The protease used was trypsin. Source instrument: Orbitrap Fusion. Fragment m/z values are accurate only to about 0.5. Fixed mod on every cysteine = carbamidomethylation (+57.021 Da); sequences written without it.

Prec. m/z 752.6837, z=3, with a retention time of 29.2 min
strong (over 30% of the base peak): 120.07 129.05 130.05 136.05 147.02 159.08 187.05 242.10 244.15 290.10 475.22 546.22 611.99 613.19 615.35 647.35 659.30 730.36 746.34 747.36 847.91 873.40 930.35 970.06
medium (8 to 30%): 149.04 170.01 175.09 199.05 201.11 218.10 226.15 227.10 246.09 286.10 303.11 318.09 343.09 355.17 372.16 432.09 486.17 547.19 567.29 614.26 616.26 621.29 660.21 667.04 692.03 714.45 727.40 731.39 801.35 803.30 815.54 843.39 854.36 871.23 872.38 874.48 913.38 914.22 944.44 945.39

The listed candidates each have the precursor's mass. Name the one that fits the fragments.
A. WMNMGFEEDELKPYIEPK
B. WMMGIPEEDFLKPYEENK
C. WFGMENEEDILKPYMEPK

A
How many b and y ions match? 12 for A, 3 for B and 6 for C.

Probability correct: 99%
Fragment ions: y(1)+ 147.02, y(2)+ 244.15, y(3)++ 187.05, y(4)+ 486.17, y(6)+ 746.34, y(14)++ 847.91, y(15)++ 913.38, y(16)++ 970.06, b(2)+ 318.09, b(3)+ 432.09, b(11)++ 692.03, y(1)-H2O+ 129.05, y(2)-H2O+ 226.15, y(3)-H2O+ 355.17, a(2)+ 290.10, imm F 120.07, imm Y 136.05, imm W 159.08